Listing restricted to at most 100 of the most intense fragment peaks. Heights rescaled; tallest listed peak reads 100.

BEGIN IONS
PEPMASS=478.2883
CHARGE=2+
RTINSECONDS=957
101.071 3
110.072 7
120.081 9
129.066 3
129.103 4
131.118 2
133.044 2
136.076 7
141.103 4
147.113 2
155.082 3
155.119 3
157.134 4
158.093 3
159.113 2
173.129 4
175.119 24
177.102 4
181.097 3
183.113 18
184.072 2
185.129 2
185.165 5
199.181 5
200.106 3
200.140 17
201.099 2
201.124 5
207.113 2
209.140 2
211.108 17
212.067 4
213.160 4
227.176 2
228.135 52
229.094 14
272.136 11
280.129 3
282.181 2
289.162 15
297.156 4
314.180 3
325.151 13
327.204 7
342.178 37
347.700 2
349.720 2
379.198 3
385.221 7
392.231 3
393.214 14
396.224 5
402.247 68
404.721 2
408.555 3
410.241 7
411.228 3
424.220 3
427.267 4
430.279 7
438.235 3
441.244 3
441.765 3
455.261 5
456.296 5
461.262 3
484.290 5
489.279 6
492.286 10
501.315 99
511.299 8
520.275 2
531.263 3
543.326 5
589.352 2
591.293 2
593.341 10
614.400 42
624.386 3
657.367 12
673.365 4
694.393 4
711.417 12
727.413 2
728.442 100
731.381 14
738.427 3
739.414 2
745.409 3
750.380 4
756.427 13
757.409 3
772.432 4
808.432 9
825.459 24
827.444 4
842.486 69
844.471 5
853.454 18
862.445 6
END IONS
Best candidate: INNLVINR (firm, 99%)
Modifications: none
Chemical formula: C41H74N14O12
Matched intensity: 66%
Cleavages seen: 7 of 7
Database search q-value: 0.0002
Source protein: glycerol-3-phosphate dehydrogenase (VC_A0747, Q9KLJ7)
Observed mass: 954.562 Da
Residues the ladder does not order: none
Peak annotations: y1 at 175.119, y2 at 289.162, y3 at 402.247, y4 at 501.315, y5 at 614.400, y6 at 728.442, y7 at 842.486, b2 at 228.135, b3 at 342.178, b4 at 455.261, y1-17 at 158.093, y2-17 at 272.136, y3-17 at 385.221, y4-17 at 484.290, y6-17 at 711.417, y7-17 at 825.459, b2-17 at 211.108, b3-17 at 325.151, b4-17 at 438.235, a2 at 200.140, a3 at 314.180, a4 at 427.267, LV-28 internal at 185.165, NN-28 internal at 201.099, LV internal at 213.160, NN internal at 229.094, NLV internal at 327.204, NNLV internal at 441.244

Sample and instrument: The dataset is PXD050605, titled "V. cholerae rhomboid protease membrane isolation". Sample organism: Vibrio cholerae O1 biovar El Tor str. N16961. Recorded for this sample: strain: N16961; material: membrane fraction; fraction: gel band 10. Peptides were generated by digestion with trypsin. Which instrument? Orbitrap Fusion Lumos.